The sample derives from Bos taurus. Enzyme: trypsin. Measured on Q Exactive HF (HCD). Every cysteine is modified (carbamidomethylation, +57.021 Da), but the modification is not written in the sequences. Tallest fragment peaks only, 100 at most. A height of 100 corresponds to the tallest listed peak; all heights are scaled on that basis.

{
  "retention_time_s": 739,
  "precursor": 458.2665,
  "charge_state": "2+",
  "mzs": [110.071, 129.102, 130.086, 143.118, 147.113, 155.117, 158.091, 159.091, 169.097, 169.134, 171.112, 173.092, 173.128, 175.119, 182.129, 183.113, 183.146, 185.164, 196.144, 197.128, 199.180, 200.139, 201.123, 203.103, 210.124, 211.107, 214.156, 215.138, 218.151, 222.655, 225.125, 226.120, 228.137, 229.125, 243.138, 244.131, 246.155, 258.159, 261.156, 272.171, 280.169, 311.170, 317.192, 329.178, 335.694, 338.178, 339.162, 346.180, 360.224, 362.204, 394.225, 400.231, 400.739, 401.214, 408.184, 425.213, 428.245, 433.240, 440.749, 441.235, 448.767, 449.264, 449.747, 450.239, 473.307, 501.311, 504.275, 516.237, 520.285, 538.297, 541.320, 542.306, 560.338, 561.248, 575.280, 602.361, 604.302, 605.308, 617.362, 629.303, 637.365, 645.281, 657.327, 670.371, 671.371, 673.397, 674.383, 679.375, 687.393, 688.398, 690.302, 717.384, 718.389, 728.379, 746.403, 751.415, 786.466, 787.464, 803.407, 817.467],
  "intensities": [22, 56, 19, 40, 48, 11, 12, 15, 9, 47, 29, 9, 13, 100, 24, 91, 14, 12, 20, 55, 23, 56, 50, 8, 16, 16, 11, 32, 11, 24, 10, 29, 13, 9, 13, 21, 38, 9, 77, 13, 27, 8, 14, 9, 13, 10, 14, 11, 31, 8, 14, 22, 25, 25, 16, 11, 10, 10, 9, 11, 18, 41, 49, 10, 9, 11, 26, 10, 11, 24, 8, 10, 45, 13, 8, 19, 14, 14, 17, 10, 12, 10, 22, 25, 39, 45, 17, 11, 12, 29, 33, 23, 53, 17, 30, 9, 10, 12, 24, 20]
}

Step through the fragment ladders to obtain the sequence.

The precursor's neutral mass is 914.518 Da, given m/z 458.2665 and charge 2+.

y ions in order from the C-terminus, measured from water plus a proton (19.018):
y1 147.113: +128.095 = K
y2 261.156: +114.043 = N
y3 360.224: +99.068 = V
y4 473.307: +113.083 = L/I
y5 560.338: +87.031 = S
y6 688.398: +128.060 = Q
y7 787.464: +99.066 = V
From: last y ion; to: whole peptide (MH+); difference: 128.06 = Q

The peptide matched here is QVQSLVNK; its mass is calculated as 914.519 Da. Note that the steps do not separate L from I.

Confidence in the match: 99%
Fragment annotation: [(129.102, "y1-18"), (130.086, "y1-17"), (147.113, "y1"), (200.139, "a2"), (210.124, "b2-18"), (211.107, "b2-17"), (228.137, "b2"), (244.131, "y2-17"), (261.156, "y2"), (335.694, "y6-18^2"), (338.178, "b3-18"), (339.162, "b3-17"), (360.224, "y3"), (425.213, "b4-18"), (449.264, "parent-18^2"), (449.747, "parent-17^2"), (473.307, "y4"), (538.297, "b5-18"), (560.338, "y5"), (637.365, "b6-18"), (671.371, "y6-17"), (688.398, "y6"), (751.415, "b7-18"), (787.464, "y7")]